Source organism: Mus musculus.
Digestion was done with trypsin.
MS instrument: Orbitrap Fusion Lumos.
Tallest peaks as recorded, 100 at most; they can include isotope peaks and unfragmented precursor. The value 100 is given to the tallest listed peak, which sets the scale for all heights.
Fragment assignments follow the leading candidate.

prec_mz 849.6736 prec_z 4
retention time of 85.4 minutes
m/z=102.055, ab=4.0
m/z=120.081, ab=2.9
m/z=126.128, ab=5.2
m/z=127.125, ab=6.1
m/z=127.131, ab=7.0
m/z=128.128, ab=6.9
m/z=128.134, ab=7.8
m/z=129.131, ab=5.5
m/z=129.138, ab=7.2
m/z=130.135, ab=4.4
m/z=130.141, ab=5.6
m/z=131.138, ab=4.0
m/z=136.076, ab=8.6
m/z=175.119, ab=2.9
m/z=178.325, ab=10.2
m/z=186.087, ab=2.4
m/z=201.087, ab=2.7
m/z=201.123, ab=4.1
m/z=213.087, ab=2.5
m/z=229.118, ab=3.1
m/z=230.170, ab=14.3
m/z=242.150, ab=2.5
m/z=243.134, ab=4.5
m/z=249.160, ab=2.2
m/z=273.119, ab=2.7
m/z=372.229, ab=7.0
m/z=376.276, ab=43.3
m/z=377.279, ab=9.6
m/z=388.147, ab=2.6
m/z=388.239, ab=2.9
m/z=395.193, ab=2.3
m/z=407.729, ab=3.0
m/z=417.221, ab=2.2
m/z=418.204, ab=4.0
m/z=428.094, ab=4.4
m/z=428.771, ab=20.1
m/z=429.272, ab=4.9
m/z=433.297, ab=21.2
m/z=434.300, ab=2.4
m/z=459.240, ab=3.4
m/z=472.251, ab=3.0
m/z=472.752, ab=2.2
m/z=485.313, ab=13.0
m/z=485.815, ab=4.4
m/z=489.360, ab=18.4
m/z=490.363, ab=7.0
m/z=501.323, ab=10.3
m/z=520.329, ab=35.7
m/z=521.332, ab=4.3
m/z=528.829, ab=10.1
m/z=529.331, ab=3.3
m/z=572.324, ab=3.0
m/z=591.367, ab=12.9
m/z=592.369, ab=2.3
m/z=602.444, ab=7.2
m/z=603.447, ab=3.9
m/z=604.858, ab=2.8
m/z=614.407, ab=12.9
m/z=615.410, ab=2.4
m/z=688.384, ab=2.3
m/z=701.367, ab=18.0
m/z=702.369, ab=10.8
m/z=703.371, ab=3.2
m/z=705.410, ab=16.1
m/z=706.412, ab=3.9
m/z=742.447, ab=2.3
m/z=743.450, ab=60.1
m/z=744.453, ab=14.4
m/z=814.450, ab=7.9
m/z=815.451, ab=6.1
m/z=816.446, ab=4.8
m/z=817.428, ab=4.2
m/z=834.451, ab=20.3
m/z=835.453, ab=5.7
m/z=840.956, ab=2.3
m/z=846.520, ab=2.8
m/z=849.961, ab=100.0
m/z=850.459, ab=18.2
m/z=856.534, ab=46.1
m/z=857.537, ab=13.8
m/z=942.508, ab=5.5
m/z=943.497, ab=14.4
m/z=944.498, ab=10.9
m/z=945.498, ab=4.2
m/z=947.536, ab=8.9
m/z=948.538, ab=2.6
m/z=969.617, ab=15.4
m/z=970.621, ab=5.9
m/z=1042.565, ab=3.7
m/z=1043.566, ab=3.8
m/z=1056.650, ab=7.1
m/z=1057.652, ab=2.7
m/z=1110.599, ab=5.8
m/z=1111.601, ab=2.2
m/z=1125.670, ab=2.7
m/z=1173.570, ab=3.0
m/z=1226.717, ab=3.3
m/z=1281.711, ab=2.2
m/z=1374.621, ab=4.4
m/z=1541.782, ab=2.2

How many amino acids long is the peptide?
27 amino acid residues.

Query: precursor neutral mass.
In daltons, 3394.665, from (m/z − 1.00728) × 4.

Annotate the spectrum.
102.06 is imm E; 126.13 is reporter ion; 127.13 is reporter ion; 127.13 is reporter ion; 128.13 is reporter ion; 128.13 is reporter ion; 129.13 is reporter ion; 129.14 is reporter ion; 130.14 is reporter ion; 130.14 is reporter ion; 131.14 is reporter ion; 136.08 is imm Y; 186.09 is internal-GQ; 201.12 is internal-LS; 229.12 is internal-VE; 230.17 is tag ion; 243.13 is internal-LE; 273.12 is internal-SGQ; 376.28 is y(1); 377.28 is y(1) isotope; 388.15 is internal-DSGQ; 388.24 is b(2); 433.30 is y(2); 434.30 is y(2) isotope; 501.32 is b(3); 520.33 is y(3); 521.33 is y(3) isotope; 591.37 is y(4); 592.37 is y(4) isotope; 614.41 is b(4); 615.41 is b(4) isotope; 688.38 is y(5)-NH3; 705.41 is y(5); 706.41 is y(5) isotope; 743.45 is b(5); 744.45 is b(5) isotope; 817.43 is y(6)-NH3; 834.45 is y(6); 835.45 is y(6) isotope; 856.53 is b(6); 857.54 is b(6) isotope; 947.54 is y(7); 948.54 is y(7) isotope; 969.62 is b(7); 970.62 is b(7) isotope; 1056.65 is b(8); 1057.65 is b(8) isotope; 1110.60 is y(8); 1111.60 is y(8) isotope; 1125.67 is b(9)-H2O; 1226.72 is b(10)-H2O

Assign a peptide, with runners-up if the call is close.
[TMT6plex]-SAILEILSSTVEDSGQYNC[Methylthio]YIENASGK[TMT6plex], high

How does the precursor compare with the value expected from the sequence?
The m/z should be 849.6742 in theory, so the error is -0.7 ppm.